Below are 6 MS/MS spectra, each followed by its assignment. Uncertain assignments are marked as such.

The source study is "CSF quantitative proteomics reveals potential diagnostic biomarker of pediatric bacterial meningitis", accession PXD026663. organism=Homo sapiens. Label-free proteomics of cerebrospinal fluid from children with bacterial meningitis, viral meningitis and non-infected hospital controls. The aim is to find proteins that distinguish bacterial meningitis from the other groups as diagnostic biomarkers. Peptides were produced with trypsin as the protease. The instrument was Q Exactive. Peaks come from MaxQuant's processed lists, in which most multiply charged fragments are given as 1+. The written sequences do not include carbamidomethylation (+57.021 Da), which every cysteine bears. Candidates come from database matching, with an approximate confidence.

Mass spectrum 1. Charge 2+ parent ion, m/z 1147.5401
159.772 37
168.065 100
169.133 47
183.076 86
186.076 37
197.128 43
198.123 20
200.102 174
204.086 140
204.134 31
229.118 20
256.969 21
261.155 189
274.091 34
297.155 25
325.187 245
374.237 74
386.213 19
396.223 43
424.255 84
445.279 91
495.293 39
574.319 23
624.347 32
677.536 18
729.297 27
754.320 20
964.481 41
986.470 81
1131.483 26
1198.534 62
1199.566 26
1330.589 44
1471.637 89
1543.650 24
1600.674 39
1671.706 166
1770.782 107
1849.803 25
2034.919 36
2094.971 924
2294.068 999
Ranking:
1. AQPVQVAEGSEPDGFWEALGGK with a sodium ion in place of a proton (+21.982 Da) (unlocalised) (prob. 90%)
Fragment matches: 204.13: y(2), 261.16: y(3), 374.24: y(4), 445.28: y(5), 574.32: y(6), 964.48: y(9), 1198.53: y(11), 1471.64: y(14), 1600.67: y(15), 1671.71: y(16), 1770.78: y(17), 2094.97: y(20), 200.10: b(2), 297.16: b(3), 396.22: b(4), 1330.59: b(13), 1849.80: b(17), 183.08: b(2)-NH3, 2294.07: prec, 169.13: internal-PV-CO, 197.13: internal-PV, 325.19: internal-QPV, 424.26: internal-PVQV, 495.29: internal-PVQVA

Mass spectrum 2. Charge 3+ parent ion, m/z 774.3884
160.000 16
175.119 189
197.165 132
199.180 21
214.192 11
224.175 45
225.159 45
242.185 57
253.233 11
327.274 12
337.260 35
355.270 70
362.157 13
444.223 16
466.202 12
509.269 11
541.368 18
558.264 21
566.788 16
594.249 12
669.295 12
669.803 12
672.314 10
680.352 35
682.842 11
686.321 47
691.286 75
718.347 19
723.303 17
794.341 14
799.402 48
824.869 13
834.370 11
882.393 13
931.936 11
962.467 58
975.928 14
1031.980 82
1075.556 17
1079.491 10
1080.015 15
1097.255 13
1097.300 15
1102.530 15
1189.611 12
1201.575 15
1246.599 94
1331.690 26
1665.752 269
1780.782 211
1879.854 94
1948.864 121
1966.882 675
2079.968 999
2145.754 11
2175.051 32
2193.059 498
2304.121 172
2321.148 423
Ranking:
1. KLISVDTEHSNIYLQNGPDR with a sodium ion in place of a proton (+21.982 Da) (unlocalised) (prob. 90%)
Fragment matches: 175.12: y(1), 444.22: y(4), 558.26: y(5), 686.32: y(6), 799.40: y(7), 962.47: y(8), 1075.56: y(9), 1189.61: y(10), 1665.75: y(14), 1780.78: y(15), 1879.85: y(16), 1966.88: y(17), 2079.97: y(18), 2193.06: y(19), 242.19: b(2), 355.27: b(3), 541.37: b(5), 566.79: b(10)^2, 1246.60: b(11), 680.35: b(12)^2, 669.30: y(6)-NH3, 824.87: y(14)-NH3^2, 882.39: y(15)-NH3^2, 1948.86: y(17)-H2O, 1031.98: y(18)-NH3^2, 2175.05: y(19)-H2O, 224.18: b(2)-H2O, 225.16: b(2)-NH3, 337.26: b(3)-H2O, 214.19: a(2), 327.27: a(3), 2321.15: prec

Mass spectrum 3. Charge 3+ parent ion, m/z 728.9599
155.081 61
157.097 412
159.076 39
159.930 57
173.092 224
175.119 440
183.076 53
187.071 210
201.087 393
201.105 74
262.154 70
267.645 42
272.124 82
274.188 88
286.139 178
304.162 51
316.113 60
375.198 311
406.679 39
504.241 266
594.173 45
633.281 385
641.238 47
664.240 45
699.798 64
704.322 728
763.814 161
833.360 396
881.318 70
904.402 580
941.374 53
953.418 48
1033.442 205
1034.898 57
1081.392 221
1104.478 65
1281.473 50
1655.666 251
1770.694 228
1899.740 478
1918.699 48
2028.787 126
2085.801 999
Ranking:
1. VGEEDEEAAEAEAEAEEAER plus a sodium ion in place of a proton (+21.982 Da), site not determined (prob. 90%)
Fragment matches: 175.12: y(1), 304.16: y(2), 375.20: y(3), 504.24: y(4), 633.28: y(5), 704.32: y(6), 833.36: y(7), 904.40: y(8), 1033.44: y(9), 1104.48: y(10), 763.81: y(14)^2, 1655.67: y(15), 1770.69: y(16), 1899.74: y(17), 2028.79: y(18), 2085.80: y(19), 157.10: b(2), 286.14: b(3), 881.32: b(8), 1081.39: b(10), 1281.47: b(12), 941.37: y(17)-H2O^2, 1034.90: y(19)-NH3^2, 641.24: b(6)-H2O, 159.08: internal-GE-CO, 173.09: internal-AE-CO, 183.08: internal-AE-H2O, 187.07: internal-GE, 201.09: internal-AE, 272.12: internal-AAE, 316.11: internal-GEE

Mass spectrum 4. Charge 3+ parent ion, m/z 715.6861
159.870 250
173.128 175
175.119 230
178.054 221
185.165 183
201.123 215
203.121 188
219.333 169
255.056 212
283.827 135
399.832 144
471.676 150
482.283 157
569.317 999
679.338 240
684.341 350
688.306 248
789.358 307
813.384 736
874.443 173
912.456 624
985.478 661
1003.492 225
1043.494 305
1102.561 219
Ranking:
1. MRPSTDTITVMVEN[Deamidated]SHGLR (prob. 98%)
Explained intensity: 73%
Fragment matches: 175.12: y(1), 482.28: y(4), 569.32: y(5), 684.34: y(6), 813.38: y(7), 912.46: y(8), 1043.49: y(9), 688.31: b(6), 789.36: b(7), 1003.49: b(9), 1102.56: b(10), 985.48: b(9)-H2O, 173.13: internal-TV-CO, 201.12: internal-TV

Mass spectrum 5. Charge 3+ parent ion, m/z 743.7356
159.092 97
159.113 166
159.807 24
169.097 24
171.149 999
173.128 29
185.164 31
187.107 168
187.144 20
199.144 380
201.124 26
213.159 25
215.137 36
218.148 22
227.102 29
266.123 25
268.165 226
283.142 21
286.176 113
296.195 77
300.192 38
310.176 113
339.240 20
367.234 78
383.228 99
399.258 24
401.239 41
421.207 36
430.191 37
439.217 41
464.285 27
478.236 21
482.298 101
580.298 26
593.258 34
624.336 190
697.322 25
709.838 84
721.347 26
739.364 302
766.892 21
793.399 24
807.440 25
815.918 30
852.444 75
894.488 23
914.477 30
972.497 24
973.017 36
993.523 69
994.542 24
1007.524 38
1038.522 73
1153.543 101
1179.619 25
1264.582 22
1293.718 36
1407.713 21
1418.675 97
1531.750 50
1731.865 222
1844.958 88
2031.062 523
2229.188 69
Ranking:
1. VVSVLTVLHQDWLN[Deamidated]GKEYK (prob. 99%)
Explained intensity: 85%
Fragment matches: 310.18: y(2), 439.22: y(3), 624.34: y(5), 739.36: y(6), 852.44: y(7), 1038.52: y(8), 1153.54: y(9), 1418.68: y(11), 709.84: y(11)^2, 1531.75: y(12), 815.92: y(13)^2, 1731.87: y(14), 1844.96: y(15), 2031.06: y(17), 199.14: b(2), 286.18: b(3), 421.21: y(3)-H2O, 721.35: y(6)-H2O, 1264.58: y(10)-NH3, 914.48: y(15)-NH3^2, 1007.52: y(17)-NH3^2, 268.17: b(3)-H2O, 367.23: b(4)-H2O, 171.15: a(2), 2229.19: prec, 159.11: internal-VS-CO, 169.10: internal-VS-H2O, 173.13: internal-TV-CO, 185.16: internal-VL-CO, 187.11: internal-VS, 187.14: internal-LT-CO, 201.12: internal-TV, 213.16: internal-VL, 215.14: internal-LT, 266.12: internal-HQ, 300.19: internal-SVL, 399.26: internal-VSVL, 401.24: internal-SVLT, 430.19: internal-N[Deamidated]GKE, 159.09: W immonium

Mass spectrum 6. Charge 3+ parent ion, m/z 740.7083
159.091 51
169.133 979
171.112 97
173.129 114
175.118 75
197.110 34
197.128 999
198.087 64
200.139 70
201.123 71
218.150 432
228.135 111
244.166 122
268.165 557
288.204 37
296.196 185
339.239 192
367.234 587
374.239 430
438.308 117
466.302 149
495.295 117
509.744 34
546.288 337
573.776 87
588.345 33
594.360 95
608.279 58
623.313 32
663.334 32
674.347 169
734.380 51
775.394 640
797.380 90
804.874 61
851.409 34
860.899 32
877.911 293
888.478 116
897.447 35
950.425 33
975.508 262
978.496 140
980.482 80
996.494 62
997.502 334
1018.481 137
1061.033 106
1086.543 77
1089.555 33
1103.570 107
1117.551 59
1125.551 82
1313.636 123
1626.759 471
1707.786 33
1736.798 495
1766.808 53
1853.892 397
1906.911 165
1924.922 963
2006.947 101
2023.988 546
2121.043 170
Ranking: unknown